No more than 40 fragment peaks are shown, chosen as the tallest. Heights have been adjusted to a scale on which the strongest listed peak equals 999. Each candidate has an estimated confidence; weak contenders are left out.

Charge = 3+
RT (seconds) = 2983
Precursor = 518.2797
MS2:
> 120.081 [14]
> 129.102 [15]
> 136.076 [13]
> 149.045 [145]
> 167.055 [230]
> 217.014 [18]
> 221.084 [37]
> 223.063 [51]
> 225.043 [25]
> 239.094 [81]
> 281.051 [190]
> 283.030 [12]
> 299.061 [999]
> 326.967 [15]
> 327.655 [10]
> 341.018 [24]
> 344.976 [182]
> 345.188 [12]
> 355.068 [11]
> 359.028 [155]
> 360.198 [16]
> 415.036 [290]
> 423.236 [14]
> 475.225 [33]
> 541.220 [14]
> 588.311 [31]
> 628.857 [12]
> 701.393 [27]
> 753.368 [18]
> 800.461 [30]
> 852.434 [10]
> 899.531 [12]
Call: M(+15.99)ANAHIVVLIDNAR, 90%
Modifications: oxidation on M1
Chemical formula: C66H113N21O20S
Monoisotopic mass: 1551.8191 Da
Cleavages seen: 7 of 13
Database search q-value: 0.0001
Measured neutral mass: 1551.817 Da
Order not fixed by the main ion series: M1-H5, N12-R14
What each peak is: 327.655 = b6 2+ | 360.198 = y3 | 475.225 = y4 | 541.220 = b5 | 588.311 = y5 | 701.393 = y6 | 753.368 = b7 | 800.461 = y7 | 852.434 = b8 | 899.531 = y8

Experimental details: In terms of species, the sample is from Mus musculus. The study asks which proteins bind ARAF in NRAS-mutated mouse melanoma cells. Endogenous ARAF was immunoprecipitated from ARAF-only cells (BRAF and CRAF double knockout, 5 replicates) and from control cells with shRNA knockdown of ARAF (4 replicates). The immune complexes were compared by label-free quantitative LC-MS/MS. Sample details: strain: NRAS-mutated mouse melanoma cells; material: cultured melanoma cells; medium: HAM F-12 with 10% fetal bovine serum; extract: anti-ARAF immunoprecipitation, on-bead tryptic digest. Proteins were subjected to digestion with trypsin. The spectra come from Q Exactive HF-X, and fragmentation was by HCD.